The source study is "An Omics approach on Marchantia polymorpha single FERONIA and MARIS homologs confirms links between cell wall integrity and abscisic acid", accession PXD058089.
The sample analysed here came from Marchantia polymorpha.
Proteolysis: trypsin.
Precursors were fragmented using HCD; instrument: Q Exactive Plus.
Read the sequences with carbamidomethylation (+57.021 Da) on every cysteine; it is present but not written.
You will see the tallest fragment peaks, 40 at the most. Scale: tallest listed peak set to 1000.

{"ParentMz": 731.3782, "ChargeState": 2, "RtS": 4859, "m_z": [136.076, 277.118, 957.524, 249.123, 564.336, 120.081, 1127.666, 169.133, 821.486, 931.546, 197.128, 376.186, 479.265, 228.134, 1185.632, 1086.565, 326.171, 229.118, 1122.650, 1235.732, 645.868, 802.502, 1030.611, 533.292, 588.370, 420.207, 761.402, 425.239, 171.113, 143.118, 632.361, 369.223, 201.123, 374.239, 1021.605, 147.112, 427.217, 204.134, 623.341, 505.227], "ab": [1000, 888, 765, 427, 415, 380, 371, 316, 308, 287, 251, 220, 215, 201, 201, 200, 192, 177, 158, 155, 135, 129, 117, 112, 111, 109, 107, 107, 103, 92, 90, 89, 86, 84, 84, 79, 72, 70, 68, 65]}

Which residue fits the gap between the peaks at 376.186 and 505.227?
The gap comes to 129.041. The residue that fits is glutamate (E), residue mass 129.043.

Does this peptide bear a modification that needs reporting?
No modification to report.

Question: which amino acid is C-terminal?
K (lysine).

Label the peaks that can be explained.
y1 +K at 147.112, y2 +G at 204.134, y4 +TD at 420.207, y5 +I at 533.292, y6 +V at 632.361, y7 +E at 761.402, y9 +PV at 957.524, y9²⁺ at 479.265, y10 +E at 1086.565, y11 +V at 1185.632, b2 +FE at 277.118, b3 +V at 376.186, b4 +E at 505.227, a2 at 249.123, int(PV-CO) at 169.133, int(PV) at 197.128, int(EV-CO) at 201.123, int(EV) at 229.118, int(VEP) at 326.171, int(VEPV) at 425.239, imm. F at 120.081

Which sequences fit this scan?
FEVEPVEVITDGK
Confidence in the match: almost certain, 99%
Likely interfering peptide: GLYPVETITIVQK (2+, m/z 730.92): b2 at 171.113, y3 at 374.239, y5 at 588.370, y7 at 802.502, y8 at 931.546, y9 at 1030.611, y10 at 1127.666